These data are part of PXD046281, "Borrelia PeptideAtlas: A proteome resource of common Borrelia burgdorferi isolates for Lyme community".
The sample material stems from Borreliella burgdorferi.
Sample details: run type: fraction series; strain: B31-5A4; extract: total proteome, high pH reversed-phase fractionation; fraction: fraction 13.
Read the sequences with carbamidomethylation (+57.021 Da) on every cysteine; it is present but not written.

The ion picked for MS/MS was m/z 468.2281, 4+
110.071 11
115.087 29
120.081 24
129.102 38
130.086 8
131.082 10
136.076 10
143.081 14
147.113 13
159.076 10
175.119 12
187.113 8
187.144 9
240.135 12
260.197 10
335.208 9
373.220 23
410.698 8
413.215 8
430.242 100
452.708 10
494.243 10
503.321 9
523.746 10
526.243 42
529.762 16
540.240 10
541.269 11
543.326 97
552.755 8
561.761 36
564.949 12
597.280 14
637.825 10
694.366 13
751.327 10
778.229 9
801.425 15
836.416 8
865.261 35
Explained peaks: none made
Likeliest peptide: none found
Observed mass: 1868.883 Da